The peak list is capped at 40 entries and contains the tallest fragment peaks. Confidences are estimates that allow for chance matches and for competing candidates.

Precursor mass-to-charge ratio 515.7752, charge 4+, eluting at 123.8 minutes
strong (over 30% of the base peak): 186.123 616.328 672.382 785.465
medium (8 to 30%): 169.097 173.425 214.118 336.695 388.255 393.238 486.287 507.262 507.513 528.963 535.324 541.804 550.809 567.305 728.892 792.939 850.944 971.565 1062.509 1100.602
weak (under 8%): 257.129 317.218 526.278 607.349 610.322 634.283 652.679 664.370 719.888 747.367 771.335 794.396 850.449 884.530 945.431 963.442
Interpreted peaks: a2 at 186.123 | y16^3 at 616.328 | y6 at 672.382 | y7 at 785.465 | y5 at 535.324 | y9^2 at 486.287 | y6^2 at 336.695 | y15^3 at 567.305 | y10-18^2 at 541.804 | y9 at 971.565 | y10^2 at 550.809 | b2 at 214.118 | y14^3 at 528.963 | y7^2 at 393.238 | y13^2 at 728.892 | y10 at 1100.602 | y14^2 at 792.939 | y4 at 388.255 | y15^2 isotope at 850.944 | y12^2 at 664.370 | y15^2 at 850.449 | y8 at 884.530 | y11^2 at 607.349 | y3 at 317.218 | y13-18^2 at 719.888
Putative peptide: NVFDKENIESVIHFAGLK
Chance of being right: 99%
Lower-ranked matches: none close
PTMs: none
Formula: C94H146N24O28
Share of listed intensity explained: 80%
Bonds covered: 14 of 17
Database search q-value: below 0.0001
Source protein: UDP-glucose 4-epimerase (galE, A0A3E2VGP0)
Location: 67-84
Organism: Enterocloster citroniae

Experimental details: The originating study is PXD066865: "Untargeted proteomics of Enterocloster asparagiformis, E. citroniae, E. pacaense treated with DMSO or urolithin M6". Experimental condition: material: cell lysate; treatment: vehicle (DMSO); time: 4 h. Proteins were subjected to digestion with trypsin. Spectrometer: Orbitrap Fusion.